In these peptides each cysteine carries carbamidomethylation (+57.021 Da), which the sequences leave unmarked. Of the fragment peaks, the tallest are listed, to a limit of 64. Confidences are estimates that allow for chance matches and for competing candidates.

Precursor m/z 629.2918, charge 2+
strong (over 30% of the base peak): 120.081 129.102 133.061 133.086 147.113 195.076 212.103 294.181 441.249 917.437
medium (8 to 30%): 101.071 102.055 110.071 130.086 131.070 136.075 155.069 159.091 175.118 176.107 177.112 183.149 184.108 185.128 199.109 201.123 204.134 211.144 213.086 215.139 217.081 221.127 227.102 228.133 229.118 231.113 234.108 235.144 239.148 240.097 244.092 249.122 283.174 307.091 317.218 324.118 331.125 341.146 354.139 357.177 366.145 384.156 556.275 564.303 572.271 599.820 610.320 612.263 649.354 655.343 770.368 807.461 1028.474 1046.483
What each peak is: 147.113 y1 +K, 294.181 y2 +F, 441.249 y3 +F, 556.275 y4 +D, 655.343 y5 +V, 770.368 y6 +D, 917.437 y7 +F, 1046.483 y8 +E, 572.271 y9++ +P, 212.103 b2 +NP, 341.146 b3 +E, 129.102 y1-H2O, 130.086 y1-NH3, 1028.474 y8-H2O, 195.076 b2-NH3, 324.118 b3-NH3, 184.108 a2, 102.055 imm(E), 120.081 imm(F)
Best candidate: NPEFDVDFFK
Estimated confidence: near certain
Modified residues: none
Elemental formula: C60H80N12O18
Error: -1.8 ppm
Intensity explained: 42%
Observed mass: 1256.569 Da
Stretches of unproven order: none

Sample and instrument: Species: Arabidopsis thaliana. Sample details: material: anthers; time: flower stage 12-15; genotype: QQS overexpression (35S:QQS-GFP); extract: anti-GFP immunoprecipitation. Digested with trypsin. Instrument: LTQ, HCD.